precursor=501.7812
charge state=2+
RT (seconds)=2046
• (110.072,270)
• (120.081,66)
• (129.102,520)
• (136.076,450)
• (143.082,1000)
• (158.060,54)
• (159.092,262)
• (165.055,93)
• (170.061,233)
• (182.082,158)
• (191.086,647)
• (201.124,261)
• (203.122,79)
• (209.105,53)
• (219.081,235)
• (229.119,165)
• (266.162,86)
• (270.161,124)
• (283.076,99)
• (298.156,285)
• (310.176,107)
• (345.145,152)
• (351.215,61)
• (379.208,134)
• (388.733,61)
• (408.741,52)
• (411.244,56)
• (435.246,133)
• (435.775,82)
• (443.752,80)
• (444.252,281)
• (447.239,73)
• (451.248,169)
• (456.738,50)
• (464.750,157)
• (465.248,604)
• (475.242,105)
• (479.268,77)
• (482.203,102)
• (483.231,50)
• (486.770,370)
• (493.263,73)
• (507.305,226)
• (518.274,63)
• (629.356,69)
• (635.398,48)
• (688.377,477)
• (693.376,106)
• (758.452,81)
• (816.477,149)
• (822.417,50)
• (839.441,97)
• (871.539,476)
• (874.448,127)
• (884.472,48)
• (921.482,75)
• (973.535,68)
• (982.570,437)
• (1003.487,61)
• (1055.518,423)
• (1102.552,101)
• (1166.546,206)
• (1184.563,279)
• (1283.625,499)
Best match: WKGIAHKY
Confidence in the match: 0.99
Calculated monoisotopic mass: 1001.5447 Da
Precursor mass error: +3.2 ppm
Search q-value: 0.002
Protein: Inositol 1,4,5-trisphosphate receptor-interacting protein (ITPRIP, Q8IWB1)
Observed mass: 1001.548 Da
Order not fixed by the main ion series: G3-I4
Fragment ions: 688.377 is y(6), 136.076 is imm Y, 298.156 is b(2)-NH3, 110.072 is imm H, 159.092 is imm W, 182.082 is y(1), 816.477 is y(7), 379.208 is int. GIAH, 310.176 is y(2), 493.263 is p-NH3^2+, 447.239 is y(3), 518.274 is y(4), 411.244 is b(7)^2+, 408.741 is y(7)^2+

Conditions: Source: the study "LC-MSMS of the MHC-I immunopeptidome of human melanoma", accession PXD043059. The sample was obtained from Homo sapiens. Conditions of this sample: extract: MHC class I immunoprecipitated peptides. The peptides under study were measured in the absence of a protease digestion step. Measured on orbitrap.